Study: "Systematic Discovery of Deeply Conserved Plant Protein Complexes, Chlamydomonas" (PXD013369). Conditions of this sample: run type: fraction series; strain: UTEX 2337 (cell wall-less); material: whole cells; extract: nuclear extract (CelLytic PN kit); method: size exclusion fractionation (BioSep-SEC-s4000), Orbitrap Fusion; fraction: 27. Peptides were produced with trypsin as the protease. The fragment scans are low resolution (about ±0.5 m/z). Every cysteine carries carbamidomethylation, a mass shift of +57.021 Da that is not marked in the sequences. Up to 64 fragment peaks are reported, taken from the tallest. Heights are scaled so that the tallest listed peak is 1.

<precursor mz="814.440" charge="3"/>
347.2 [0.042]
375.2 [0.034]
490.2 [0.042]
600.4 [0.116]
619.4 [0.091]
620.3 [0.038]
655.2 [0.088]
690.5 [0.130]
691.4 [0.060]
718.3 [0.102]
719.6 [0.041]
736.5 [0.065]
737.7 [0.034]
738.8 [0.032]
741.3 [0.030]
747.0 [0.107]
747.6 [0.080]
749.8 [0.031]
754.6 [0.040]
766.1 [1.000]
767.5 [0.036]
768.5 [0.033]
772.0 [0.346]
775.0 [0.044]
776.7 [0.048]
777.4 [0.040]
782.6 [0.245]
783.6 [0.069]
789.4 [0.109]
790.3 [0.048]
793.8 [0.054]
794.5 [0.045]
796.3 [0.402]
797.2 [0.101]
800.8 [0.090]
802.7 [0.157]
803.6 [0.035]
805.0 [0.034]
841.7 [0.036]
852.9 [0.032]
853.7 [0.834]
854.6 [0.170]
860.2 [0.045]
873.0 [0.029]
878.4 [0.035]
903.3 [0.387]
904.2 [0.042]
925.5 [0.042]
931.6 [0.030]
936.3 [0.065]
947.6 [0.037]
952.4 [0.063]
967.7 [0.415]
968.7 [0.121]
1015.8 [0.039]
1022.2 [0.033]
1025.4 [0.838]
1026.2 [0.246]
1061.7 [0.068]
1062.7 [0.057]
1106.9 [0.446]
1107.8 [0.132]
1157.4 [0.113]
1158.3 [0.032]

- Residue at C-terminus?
  Arginine, R.

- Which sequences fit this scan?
  GATYDEVAAALAAALQLPDPSKLR, confident

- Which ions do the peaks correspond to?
  375.2 b4-H2O, 490.2 b5-H2O, 600.4 y5, 619.4 y11++ or b6-H2O, 655.2 y12++, 690.5 y13++, 718.3 b7-H2O, 736.5 b7, 737.7 b7 iso1, 747.0 y14++, 772.0 y22+++, 782.6 y15++, 789.4 b8-H2O, 790.3 b8-H2O iso1, 794.5 y7-H2O, 853.7 y17++, 878.4 b9, 903.3 y18++, 925.5 y8, 967.7 y19++, 1025.4 y20++, 1106.9 y21++, 1157.4 y22++

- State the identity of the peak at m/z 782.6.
  m/z 782.6 = y15++; the last 15 residues (ALAAALQLPDPSKLR), charge 2+.

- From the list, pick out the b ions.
  b7 and b9.

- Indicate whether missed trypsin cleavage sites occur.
  Cleavage did not occur after K22; the total is 1.